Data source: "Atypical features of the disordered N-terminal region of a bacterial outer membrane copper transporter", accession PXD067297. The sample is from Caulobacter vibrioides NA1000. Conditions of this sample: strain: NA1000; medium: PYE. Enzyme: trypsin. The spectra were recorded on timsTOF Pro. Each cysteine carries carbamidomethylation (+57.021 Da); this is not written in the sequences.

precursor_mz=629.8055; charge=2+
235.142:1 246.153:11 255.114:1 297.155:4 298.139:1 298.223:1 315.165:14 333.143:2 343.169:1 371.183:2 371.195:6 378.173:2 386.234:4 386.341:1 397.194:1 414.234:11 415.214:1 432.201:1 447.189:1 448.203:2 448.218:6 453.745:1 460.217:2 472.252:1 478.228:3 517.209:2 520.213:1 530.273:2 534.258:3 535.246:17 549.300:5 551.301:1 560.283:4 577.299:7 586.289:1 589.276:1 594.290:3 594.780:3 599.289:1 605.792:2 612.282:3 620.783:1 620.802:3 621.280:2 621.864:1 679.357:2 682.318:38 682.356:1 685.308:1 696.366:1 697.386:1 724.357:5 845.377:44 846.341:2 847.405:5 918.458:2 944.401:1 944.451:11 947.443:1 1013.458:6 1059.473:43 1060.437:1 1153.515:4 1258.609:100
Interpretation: AKDVYFSSDAR [99%]
Explained intensity: 80%
Bonds covered: 8 of 10
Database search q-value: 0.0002
Protein match: Chaperonin GroEL (groEL, B8H163)
Location: 3-13
Measured neutral mass: 1257.596 Da
Specificity: one end was not made by the enzyme
Peak annotations:
y2	246.153
b3-H2O	297.155
b3-NH3	298.139
b3	315.165
y6-NH3(2+)	333.143
y3-H2O	343.169
b7-H2O(2+)	397.194
b4	414.234
y4	448.218
y5	535.246
a5	549.300
b5	577.299
y10(2+)	594.290
prec-H2O(2+)	620.802
y6	682.318
a6	696.366
b6	724.357
y7	845.377
y8	944.451
b9	1013.458
y9	1059.473
prec	1258.609